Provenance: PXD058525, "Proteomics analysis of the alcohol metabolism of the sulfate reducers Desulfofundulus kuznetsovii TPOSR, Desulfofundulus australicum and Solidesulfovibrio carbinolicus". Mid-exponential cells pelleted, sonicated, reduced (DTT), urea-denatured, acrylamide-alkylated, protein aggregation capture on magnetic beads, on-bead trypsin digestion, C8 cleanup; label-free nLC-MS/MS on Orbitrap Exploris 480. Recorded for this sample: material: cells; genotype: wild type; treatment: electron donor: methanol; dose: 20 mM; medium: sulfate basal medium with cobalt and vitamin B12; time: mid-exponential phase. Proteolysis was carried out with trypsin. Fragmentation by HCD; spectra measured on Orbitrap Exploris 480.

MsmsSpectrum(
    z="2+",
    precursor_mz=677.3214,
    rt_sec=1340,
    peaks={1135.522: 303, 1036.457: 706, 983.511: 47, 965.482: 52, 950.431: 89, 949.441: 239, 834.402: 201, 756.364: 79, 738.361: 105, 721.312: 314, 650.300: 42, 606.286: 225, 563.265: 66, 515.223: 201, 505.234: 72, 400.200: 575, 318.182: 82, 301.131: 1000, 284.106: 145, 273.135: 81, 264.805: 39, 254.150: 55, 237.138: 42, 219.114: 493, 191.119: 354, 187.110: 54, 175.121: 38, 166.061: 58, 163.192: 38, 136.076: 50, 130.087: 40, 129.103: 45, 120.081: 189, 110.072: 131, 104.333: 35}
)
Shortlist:
#1 AFVSDLDTSENR 0.99
PTMs: none
Molecular formula: C56H88N16O23
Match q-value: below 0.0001
Source protein: Histidine kinase (C3Y92_00640, A0A4P6HHJ8)
Residues: 730-741
Observed mass: 1352.628 Da
Residues whose order the peaks leave open: A1-F2, S9-N11
Fragment ions:
y1 175.121
y4 505.234
y5 606.286
y6 721.312
y7 834.402
y8 949.441
y9 1036.457
y10 1135.522
b2 219.114
b3 318.182
y3-H2O 400.200
a2 191.119
int VS 187.110
imm(F) 120.081